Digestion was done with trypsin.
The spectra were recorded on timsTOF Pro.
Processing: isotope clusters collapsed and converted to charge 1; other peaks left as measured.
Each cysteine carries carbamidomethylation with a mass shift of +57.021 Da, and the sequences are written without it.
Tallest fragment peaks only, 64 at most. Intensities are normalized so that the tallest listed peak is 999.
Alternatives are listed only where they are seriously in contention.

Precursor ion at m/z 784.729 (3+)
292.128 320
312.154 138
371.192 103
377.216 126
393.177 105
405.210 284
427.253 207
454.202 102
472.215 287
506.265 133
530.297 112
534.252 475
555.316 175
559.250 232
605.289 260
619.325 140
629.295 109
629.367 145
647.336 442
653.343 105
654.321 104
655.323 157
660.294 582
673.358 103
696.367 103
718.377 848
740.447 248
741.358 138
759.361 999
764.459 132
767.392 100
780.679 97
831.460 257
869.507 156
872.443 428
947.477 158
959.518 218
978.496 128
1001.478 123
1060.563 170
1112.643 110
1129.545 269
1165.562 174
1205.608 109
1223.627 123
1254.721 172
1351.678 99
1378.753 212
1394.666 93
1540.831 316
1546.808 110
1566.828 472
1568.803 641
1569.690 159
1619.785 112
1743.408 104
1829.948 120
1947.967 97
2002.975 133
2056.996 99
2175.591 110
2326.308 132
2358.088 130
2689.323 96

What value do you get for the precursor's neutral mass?
The neutral mass is 2351.165 Da, from (m/z − 1.00728) × 3.

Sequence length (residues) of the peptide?
Peptide length = 22 residues.

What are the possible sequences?
1. GAYIELALQTYQEIVTSHSAAS (99%)

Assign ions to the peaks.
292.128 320 b3
312.154 138 ?
371.192 103 int. QEI
377.216 126 a4
393.177 105 int. QTY
405.210 284 b4
427.253 207 int. IELA
454.202 102 y5-H2O
472.215 287 y5
506.265 133 ?
530.297 112 ?
534.252 475 b5
555.316 175 ?
559.250 232 y6
605.289 260 ?
619.325 140 ?
629.295 109 ?
629.367 145 ?
647.336 442 b6
653.343 105 ?
654.321 104 ?
655.323 157 ?
660.294 582 y7
673.358 103 ?
696.367 103 ?
718.377 848 b7
740.447 248 ?
741.358 138 y8-H2O
759.361 999 y8
764.459 132 ?
767.392 100 ?
780.679 97 ?
831.460 257 b8
869.507 156 ?
872.443 428 y9
947.477 158 ?
959.518 218 b9
978.496 128 ?
1001.478 123 y10
1060.563 170 b10
1112.643 110 ?
1129.545 269 y11
1165.562 174 ?
1205.608 109 b11-H2O
1223.627 123 b11
1254.721 172 ?
1351.678 99 b12
1378.753 212 ?
1394.666 93 ?
1540.831 316 ?
1546.808 110 ?
1566.828 472 ?
1568.803 641 ?
1569.690 159 ?
1619.785 112 ?
1743.408 104 ?
1829.948 120 ?
1947.967 97 y18
2002.975 133 ?
2056.996 99 ?
2175.591 110 ?
2326.308 132 ?
2358.088 130 ?
2689.323 96 ?